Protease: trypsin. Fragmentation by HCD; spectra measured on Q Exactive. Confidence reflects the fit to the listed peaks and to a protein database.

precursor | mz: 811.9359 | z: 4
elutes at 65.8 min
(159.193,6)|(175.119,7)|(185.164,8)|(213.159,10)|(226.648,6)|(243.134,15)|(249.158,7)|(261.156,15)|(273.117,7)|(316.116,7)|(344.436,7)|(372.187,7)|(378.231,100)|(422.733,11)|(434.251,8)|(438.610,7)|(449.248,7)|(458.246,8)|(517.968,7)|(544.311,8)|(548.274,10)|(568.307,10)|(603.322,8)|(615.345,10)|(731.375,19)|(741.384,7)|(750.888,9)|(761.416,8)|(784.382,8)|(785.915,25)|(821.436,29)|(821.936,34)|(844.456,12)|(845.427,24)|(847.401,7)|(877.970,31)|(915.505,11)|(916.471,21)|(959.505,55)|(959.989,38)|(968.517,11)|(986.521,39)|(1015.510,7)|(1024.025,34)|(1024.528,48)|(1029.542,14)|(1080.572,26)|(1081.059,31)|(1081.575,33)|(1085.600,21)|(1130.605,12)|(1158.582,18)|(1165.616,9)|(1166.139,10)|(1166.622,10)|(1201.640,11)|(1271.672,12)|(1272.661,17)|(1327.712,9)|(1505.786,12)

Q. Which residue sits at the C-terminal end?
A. It is lysine (K).

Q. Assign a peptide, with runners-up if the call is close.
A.
1. VGSGAPVYLAAVLEYLAAEVLELAGNAARDNK (prob. 99%)

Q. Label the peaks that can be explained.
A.
959.505 y18++
1024.528 y19++ M+1
986.521 b11
1024.025 y19++
821.936 y16++ M+1
877.970 y17++
821.436 y16++
1080.572 y20++
785.915 y15++
845.427 y8
1085.600 b12
916.471 y9
731.375 b8
1158.582 y11
261.156 y2
243.134 LE internal
1029.542 y10
844.456 b9
1271.672 y12
915.505 b10
968.517 b11-H2O
568.307 b7
213.159 VL internal
1165.616 y22++
1327.712 b14
544.311 PVYLA internal
185.164 VL-CO internal
603.322 y5
1015.510 y19-NH3++
372.187 b5
741.384 y14-H2O++
273.117 GSGA internal

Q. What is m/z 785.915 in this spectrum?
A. The peak at m/z 785.915 comes from y15++, that is, the last 15 residues (AEVLELAGNAARDNK), charge 2+.

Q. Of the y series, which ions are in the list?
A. y2, y5, y8, y9, y10, y11, y12, y15, y16, y17, y18, y19, y20 and y22.

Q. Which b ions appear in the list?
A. b5, b7, b8, b9, b10, b11, b12 and b14.